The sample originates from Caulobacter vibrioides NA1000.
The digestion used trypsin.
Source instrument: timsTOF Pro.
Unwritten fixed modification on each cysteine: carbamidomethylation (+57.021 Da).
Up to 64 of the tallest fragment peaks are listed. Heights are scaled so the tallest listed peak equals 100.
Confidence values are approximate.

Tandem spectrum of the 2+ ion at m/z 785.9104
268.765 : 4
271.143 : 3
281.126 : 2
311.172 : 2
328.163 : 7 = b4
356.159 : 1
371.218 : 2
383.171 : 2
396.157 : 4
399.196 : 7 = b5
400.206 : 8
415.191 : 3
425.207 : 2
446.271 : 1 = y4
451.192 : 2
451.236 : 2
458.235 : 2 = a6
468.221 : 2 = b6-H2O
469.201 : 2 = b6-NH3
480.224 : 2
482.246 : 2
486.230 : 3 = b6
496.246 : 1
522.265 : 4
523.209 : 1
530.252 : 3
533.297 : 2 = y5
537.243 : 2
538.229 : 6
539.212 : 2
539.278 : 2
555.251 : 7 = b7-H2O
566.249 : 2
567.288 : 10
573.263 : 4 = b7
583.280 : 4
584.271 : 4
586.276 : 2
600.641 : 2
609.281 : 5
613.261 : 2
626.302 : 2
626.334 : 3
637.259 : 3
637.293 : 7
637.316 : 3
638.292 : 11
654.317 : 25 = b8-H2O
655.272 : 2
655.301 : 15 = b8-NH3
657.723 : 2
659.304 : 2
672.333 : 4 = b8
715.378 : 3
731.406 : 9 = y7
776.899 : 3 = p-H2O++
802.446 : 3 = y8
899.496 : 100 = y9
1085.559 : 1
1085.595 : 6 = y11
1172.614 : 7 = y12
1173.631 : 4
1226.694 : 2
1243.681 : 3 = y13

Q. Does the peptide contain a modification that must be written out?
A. No, none.

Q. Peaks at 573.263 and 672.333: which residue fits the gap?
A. The peaks are 99.070 apart, matching valine (V) with residue mass 99.068.

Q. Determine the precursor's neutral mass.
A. It is 1569.806 Da, since (m/z − 1.00728) × 2 gives that value.

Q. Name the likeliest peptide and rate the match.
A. AANAASSVPAPTSLTGR
Assignment confidence: 99%

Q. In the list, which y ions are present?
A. y4, y5, y7, y8, y9, y11, y12 and y13.

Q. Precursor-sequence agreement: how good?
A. Calc. m/z 785.9128, error -3.1 ppm.

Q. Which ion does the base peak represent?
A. The ion observed at m/z 899.496 is y9. It represents the last 9 residues (PAPTSLTGR), charge 1+.

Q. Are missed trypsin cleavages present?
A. No.